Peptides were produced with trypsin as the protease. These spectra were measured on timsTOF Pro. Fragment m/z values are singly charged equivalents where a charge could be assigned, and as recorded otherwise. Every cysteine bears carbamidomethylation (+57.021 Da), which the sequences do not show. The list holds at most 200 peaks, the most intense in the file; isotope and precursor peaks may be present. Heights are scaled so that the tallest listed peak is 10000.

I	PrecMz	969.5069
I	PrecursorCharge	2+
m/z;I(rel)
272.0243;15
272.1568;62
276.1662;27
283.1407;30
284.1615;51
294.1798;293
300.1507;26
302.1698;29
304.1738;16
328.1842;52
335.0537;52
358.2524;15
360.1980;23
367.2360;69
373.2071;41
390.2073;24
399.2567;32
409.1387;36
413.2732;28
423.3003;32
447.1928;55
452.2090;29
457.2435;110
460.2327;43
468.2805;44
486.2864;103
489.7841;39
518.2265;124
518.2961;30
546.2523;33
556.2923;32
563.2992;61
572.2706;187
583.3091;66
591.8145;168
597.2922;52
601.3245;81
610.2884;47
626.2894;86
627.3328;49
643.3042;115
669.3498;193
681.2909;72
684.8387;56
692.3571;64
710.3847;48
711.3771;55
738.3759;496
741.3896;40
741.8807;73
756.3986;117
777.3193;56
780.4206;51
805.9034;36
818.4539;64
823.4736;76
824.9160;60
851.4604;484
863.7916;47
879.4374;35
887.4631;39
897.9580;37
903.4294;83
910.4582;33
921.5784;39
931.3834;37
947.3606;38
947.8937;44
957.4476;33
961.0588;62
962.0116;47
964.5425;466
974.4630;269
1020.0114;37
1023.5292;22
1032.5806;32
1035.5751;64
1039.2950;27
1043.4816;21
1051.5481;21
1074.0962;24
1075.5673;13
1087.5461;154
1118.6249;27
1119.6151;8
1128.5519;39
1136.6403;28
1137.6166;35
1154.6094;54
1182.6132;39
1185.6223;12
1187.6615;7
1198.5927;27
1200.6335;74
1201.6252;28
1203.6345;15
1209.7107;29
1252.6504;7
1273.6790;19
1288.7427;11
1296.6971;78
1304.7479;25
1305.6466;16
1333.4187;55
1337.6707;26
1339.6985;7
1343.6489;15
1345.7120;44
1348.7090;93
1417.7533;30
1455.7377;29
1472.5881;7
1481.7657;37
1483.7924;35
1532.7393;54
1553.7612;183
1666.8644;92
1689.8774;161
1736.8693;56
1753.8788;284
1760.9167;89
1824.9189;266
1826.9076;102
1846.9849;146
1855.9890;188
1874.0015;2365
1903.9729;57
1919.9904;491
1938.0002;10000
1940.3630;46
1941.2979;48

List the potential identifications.
1. IASITDHLIAM(+15.99)LADYFK 99%

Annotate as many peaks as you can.
272.1568: b3
284.1615: internal SIT-H2O
294.1798: y2
302.1698: internal SIT
367.2360: b4-H2O
373.2071: internal ASIT
447.1928: internal M(+15.99)LAD
457.2435: y3
468.2805: b5-H2O
486.2864: b5
518.2961: b10^2
572.2706: y4
583.3091: b6-H2O
591.8145: b11^2
643.3042: y5
669.3498: y11^2
710.3847: a7
738.3759: b7
741.3896: b14^2
756.3986: y6
824.9160: y14-H2O^2
851.4604: b8
903.4294: y7
964.5425: b9
974.4630: y8
1035.5751: b10
1087.5461: y9
1118.6249: b11-CH4SO
1182.6132: b11
1200.6335: y10
1481.7657: b14
1553.7612: y13
1689.8774: y15-CH4SO
1753.8788: y15
1760.9167: y16-CH4SO
1824.9189: y16
1938.0002: p

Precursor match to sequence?
Expected m/z 969.5057; deviation +1.2 ppm.

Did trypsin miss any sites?
There are none.